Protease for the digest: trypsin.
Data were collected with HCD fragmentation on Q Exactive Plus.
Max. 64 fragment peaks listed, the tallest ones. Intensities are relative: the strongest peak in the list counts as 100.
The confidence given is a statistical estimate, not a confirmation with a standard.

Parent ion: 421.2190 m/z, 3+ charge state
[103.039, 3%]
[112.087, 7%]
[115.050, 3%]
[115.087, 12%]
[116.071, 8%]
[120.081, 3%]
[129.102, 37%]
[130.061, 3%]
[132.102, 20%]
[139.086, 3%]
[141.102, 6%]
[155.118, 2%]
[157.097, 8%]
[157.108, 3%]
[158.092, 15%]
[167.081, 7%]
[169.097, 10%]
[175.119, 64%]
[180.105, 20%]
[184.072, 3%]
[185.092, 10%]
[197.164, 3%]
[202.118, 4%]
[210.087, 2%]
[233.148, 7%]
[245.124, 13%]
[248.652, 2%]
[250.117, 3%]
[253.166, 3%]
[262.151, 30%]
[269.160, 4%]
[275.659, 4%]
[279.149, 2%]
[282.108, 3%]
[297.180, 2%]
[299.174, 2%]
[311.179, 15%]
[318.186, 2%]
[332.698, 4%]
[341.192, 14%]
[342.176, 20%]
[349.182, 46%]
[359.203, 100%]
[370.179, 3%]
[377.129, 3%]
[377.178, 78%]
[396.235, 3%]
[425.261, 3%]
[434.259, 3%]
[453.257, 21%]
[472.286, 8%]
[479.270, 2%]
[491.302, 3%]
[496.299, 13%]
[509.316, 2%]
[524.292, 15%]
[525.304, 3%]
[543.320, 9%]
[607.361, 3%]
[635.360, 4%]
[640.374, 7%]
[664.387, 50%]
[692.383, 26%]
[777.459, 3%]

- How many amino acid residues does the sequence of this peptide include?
  Its length is 12 residues.

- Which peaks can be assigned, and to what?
  175.119 (y(1)) | 262.151 (y(2)) | 359.203 (y(3)) | 180.105 (y(3)++) | 472.286 (y(4)) | 543.320 (y(5)) | 640.374 (y(6)) | 434.259 (y(8)++) | 115.050 (b(2)) | 157.108 (y(1)-H2O) | 158.092 (y(1)-NH3) | 245.124 (y(2)-NH3) | 341.192 (y(3)-H2O) | 342.176 (y(3)-NH3) | 184.072 (b(3)-H3PO4) | 453.257 (b(5)-H3PO4) | 524.292 (b(6)-H3PO4) | 311.179 (b(7)-H3PO4++) | 692.383 (b(8)-H3PO4) | 141.102 (int(AP-CO)) | 157.097 (int(PS-CO)) | 167.081 (int(PS-H2O)) | 169.097 (int(AP)) | 185.092 (int(PS)) | 396.235 (int(RAPA)) | 112.087 (imm R-NH3)

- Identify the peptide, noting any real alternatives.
  GGS[+79.9663]LRAPALPSR
Chance of being right: 99%
Alternatives: none close

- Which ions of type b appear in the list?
  b2.

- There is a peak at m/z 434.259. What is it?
  For m/z 434.259, the assignment is y(8)++: the last 8 residues (RAPALPSR), charge 2+.